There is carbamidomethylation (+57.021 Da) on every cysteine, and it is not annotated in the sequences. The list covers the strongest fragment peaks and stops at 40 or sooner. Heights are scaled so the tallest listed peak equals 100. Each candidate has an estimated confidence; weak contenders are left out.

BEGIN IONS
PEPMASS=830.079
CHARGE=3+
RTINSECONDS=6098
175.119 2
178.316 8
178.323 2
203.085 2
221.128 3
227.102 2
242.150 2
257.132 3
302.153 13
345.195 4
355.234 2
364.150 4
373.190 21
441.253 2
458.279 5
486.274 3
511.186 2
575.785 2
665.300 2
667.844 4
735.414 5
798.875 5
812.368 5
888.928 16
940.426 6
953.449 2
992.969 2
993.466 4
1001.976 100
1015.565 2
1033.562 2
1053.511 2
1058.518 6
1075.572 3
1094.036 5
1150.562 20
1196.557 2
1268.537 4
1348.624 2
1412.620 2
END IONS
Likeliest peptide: GLMAIPEPTEDRAEQDAAFATVR (0.90)
Mods: none
Bond coverage: 8 of 22
Neutral mass: 2487.215 Da
Fragment assignments: y1 = 175.119 | int MA = 203.085 | int PE = 227.102 | b3 = 302.153 | a4 = 345.195 | b4 = 373.190 | a5 = 458.279 | b5 = 486.274 | y12++ = 667.844 | y7 = 735.414 | y16++ = 888.928 | y17++ = 953.449 | y18-H2O++ = 992.969 | y18-NH3++ = 993.466 | y18++ = 1001.976 | y19++ = 1058.518 | y20++ = 1094.036 | y21-H2O++ = 1150.562
Probable co-eluting peptide: TFDM(+15.99)PLQFNNFRD, charge 2, m/z 830.88; its peaks: b3 = 364.150 | b4 = 511.186 | y5 = 665.300 | y6 = 812.368 | y7 = 940.426 | y8 = 1053.511 | y11 = 1412.620

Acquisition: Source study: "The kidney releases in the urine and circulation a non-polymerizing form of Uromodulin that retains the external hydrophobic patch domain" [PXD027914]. Sample details: organism: Homo sapiens; method: Orbitrap Fusion Lumos, trypsin digest, EThcD. Peptides were produced with trypsin as the protease. Spectra were acquired by HCD fragmentation.